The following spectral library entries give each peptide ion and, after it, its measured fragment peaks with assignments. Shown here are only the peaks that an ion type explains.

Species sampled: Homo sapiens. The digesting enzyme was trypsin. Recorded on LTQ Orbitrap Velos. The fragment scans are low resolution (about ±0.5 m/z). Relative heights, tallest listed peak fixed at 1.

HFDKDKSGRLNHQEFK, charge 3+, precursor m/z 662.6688
> Mz 257.08 Int 0.18 <a2+>
> Mz 285.30 Int 0.16 <b2+>
> Mz 458.33 Int 0.18 <b8++ or y7++>
> Mz 529.89 Int 0.18 <y13+++>
> Mz 534.29 Int 0.09 <y4-NH3+>
> Mz 583.97 Int 0.09 <b10-H2O++>
> Mz 614.07 Int 1.00 <b15+++>
> Mz 625.23 Int 0.26 <b5-H2O+>
> Mz 626.25 Int 0.10 <b5-H2O+ M+1>
> Mz 643.33 Int 0.32 <b5+>
> Mz 672.52 Int 0.08 <y11++>
> Mz 730.25 Int 0.49 <y12++>
> Mz 753.30 Int 0.14 <b6-H2O+>
> Mz 794.28 Int 0.66 <y13++>
> Mz 847.03 Int 0.15 <b14++>
> Mz 851.67 Int 0.68 <y14++>
> Mz 925.17 Int 0.88 <y15++>
Conf.: 0.99